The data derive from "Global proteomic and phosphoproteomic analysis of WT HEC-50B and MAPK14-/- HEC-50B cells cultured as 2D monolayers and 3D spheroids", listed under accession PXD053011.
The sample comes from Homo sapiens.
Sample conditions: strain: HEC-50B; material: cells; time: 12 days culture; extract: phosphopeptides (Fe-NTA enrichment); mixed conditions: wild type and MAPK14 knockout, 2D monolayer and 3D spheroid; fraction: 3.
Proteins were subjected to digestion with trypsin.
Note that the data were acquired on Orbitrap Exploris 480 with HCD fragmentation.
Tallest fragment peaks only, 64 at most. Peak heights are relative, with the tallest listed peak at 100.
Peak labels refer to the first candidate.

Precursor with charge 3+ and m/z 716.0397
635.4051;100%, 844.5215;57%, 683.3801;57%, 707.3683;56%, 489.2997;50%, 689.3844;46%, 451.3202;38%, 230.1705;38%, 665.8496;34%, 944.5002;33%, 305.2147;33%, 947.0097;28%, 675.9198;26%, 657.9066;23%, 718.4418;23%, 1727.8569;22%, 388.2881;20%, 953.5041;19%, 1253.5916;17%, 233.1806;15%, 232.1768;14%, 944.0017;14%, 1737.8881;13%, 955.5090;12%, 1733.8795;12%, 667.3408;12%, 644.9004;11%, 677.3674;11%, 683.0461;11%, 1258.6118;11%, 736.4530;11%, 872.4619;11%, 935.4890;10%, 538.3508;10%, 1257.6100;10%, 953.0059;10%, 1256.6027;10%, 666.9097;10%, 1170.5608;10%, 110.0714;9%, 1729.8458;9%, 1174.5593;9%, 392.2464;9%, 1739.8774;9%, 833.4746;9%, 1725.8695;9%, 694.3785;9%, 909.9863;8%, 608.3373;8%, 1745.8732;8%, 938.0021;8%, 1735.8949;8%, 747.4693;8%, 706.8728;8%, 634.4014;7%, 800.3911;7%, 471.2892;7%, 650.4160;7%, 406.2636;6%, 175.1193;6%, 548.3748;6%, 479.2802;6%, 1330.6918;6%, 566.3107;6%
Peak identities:
451.3202,y1
538.3508,y2
635.4051,y3
392.2464,b1
479.2802,b2
566.3107,b3
608.3373,b6++
1330.6918,b7
665.8496,b7++
718.4418,y4-H3PO4
833.4746,y5-H3PO4
707.3683,b8-H3PO4++
683.3801,p-H3PO4+++
305.2147,whole tag
Match: [TMTpro]-SSSC[Carbamidomethyl]GK[TMTpro]DT[Phospho]PSK[TMTpro]
Conf.: 0.99
PTMs: a TMTpro tag on the N-terminus, carbamidomethylation on C4, a TMTpro tag on K6, phosphorylation on T8 and a TMTpro tag on K11
Calculated monoisotopic mass: 2145.0959 Da
Precursor error: +0.7 ppm
Protein match: mRNA cap guanine-N(7) methyltransferase (RNMT, O43148)
Organism: Homo sapiens
Cleavage: one end was not made by the enzyme